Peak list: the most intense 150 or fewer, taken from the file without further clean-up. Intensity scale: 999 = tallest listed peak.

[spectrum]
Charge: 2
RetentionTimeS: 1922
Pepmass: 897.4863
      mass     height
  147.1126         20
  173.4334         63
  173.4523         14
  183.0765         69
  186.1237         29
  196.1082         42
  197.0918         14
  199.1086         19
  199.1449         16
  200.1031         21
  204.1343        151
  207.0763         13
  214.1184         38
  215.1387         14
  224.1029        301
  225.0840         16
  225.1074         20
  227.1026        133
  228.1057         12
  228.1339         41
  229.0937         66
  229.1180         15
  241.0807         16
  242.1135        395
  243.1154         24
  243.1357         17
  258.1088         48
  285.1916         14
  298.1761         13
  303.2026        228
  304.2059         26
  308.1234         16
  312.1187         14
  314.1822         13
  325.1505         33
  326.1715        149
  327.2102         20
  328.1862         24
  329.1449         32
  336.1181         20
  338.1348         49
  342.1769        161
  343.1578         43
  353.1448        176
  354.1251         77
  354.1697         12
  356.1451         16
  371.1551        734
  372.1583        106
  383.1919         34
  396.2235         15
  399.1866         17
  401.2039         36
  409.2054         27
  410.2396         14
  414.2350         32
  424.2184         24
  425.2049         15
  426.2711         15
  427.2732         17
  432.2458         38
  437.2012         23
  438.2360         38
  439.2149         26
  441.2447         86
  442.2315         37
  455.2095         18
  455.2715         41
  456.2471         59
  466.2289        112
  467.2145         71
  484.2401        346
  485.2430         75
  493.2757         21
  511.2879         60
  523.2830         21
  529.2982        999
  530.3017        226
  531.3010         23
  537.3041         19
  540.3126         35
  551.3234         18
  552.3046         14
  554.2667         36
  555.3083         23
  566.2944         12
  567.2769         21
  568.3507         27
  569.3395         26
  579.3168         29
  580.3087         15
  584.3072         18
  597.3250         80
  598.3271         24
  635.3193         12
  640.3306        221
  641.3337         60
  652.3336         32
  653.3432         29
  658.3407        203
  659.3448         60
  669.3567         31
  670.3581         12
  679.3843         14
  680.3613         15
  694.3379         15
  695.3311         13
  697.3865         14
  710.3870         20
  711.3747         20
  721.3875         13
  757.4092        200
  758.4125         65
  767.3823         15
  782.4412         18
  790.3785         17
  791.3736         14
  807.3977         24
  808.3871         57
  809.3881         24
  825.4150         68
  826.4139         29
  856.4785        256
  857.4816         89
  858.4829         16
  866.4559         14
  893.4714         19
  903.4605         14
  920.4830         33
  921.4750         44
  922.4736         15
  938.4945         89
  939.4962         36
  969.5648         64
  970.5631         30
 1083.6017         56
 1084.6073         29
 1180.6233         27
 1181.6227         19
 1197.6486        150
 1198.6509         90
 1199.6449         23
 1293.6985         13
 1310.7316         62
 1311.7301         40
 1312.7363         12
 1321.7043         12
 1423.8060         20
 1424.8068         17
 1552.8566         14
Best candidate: unidentified
Observed mass: 1792.958 Da

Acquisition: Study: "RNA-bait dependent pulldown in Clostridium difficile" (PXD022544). The sample was prepared from Clostridioides difficile 630. The sample: strain: 630; material: cell lysate; extract: RNA-bait pull-down eluate (streptavidin beads). Protease for the digest: trypsin. MS instrument: Orbitrap Fusion | fragmentation: HCD.